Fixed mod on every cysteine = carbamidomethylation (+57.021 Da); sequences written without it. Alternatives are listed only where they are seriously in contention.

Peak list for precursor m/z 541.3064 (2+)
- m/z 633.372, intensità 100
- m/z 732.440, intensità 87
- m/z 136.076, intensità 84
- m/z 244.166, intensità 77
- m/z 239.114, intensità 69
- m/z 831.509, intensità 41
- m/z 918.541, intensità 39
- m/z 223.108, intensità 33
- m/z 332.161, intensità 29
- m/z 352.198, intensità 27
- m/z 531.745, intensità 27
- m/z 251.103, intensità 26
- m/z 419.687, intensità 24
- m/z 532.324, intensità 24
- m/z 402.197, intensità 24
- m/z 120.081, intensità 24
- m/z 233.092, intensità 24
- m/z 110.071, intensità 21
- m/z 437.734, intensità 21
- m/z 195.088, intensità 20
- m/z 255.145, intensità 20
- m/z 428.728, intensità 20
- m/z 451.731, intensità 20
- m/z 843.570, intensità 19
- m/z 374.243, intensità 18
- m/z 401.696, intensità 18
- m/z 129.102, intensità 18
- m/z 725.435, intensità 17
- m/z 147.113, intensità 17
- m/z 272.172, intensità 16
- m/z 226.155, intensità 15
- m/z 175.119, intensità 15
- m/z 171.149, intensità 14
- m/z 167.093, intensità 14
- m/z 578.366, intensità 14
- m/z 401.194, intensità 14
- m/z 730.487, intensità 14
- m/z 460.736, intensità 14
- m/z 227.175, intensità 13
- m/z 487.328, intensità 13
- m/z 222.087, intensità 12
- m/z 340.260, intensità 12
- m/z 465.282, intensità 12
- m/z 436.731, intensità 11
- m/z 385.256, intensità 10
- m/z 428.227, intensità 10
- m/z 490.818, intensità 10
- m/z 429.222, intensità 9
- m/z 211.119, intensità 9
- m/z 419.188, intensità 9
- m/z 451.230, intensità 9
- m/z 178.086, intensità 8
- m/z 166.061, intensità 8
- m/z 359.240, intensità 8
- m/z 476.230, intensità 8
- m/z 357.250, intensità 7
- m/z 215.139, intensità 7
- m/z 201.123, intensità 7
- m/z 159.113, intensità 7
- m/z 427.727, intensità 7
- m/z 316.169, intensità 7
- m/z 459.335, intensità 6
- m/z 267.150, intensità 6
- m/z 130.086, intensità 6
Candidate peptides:
  YSVVTFLPR (99%)
PTMs: none
Molecular formula: C52H80N12O13
Calculated monoisotopic mass: 1080.5968 Da
Mass error: +1.4 ppm
Organism: Bos taurus
Observed mass: 1080.598 Da
Residues whose order the peaks leave open: none
Peak labels:
y1+ +R	175.119
y2+ +P	272.172
y3+ +L	385.256
y4+ +F	532.324
y5+ +T	633.372
y6+ +V	732.440
y7+ +V	831.509
y8+ +S	918.541
b2+ +YS	251.103
y2-NH3+	255.145
b2-H2O+	233.092
b3-H2O+	332.161
a2+	223.108
int. VT	201.123
immonium F	120.081
immonium Y	136.076
Probably mixed in: THILLFLPK (2+, m/z 541.34): y1+ 147.113, b2+ 239.114, y2+ 244.166, b3+ 352.198, y3+ 357.250, b4+ 465.282, b5+ 578.366, b6+ 725.435, y6+ 730.487, y7+ 843.570

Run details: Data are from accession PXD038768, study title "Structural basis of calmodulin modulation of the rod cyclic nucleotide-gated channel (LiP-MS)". Derived from Bos taurus. Limited proteolysis coupled to mass spectrometry (LiP-MS) was used to map structural changes in the rod cyclic nucleotide-gated channel when it binds calmodulin, directly in native bovine rod outer segment membranes. Membrane suspensions were incubated with increasing amounts of calmodulin (0-3 ug) and briefly digested with proteinase K (LiP), or mock-treated with water as trypsin-only controls, in quadruplicates. Rod outer segments in LiP buffer, calmodulin titration, 5 min proteinase K or water, boiled, deoxycholate, TCEP/iodoacetamide, trypsin/Lys-C, C18 cleanup; Easy-nLC 1200 C18 120 min gradient, Orbitrap Exploris 480, 41-window DIA; pooled DDA for library. Experimental condition: material: rod outer segment membranes. Protein cleavage by trypsin. Note that the data were acquired on Orbitrap Exploris 480 with HCD fragmentation.